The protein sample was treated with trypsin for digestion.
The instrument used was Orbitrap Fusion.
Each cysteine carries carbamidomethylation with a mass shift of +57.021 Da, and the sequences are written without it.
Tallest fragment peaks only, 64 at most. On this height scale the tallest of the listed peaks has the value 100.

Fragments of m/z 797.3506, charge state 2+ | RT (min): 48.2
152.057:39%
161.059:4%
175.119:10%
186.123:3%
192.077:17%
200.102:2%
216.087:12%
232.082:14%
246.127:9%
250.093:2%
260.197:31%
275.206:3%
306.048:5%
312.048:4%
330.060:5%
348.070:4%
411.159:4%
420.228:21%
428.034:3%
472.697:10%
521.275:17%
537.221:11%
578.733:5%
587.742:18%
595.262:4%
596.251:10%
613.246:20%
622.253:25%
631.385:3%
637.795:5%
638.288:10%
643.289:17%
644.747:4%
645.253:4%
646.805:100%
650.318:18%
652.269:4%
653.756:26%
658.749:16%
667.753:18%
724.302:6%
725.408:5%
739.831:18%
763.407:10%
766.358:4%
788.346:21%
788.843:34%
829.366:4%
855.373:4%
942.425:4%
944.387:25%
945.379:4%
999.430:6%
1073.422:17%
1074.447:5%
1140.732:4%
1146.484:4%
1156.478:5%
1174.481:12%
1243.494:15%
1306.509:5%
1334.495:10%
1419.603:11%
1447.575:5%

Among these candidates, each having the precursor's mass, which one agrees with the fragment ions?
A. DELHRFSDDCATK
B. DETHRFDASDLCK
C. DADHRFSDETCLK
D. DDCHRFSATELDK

Select C (DADHRFSDETCLK). Match counts for b and y ions: 3 for A, 6 for B, 19 for C and 3 for D.

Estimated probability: 0.99
Fragment ions:
ion	m/z
y10²⁺	646.805
precursor-NH3²⁺	788.843
y2	260.197
b8	944.387
precursor-H2O²⁺	788.346
y3	420.228
y5	650.318
b11²⁺	667.753
y12²⁺	739.831
b10²⁺	587.742
y4	521.275
b9	1073.422
b11-H2O²⁺	658.749
b10	1174.481
b9²⁺	537.221
a12	1419.603
b8²⁺	472.697
y10-NH3²⁺	638.288
b11	1334.495
b12²⁺	724.302
y8	999.430
a11	1306.509
b10-H2O²⁺	578.733
b10-H2O	1156.478
b12	1447.575
y10-H2O²⁺	637.795
a10	1146.484
b7	829.366
b5	595.262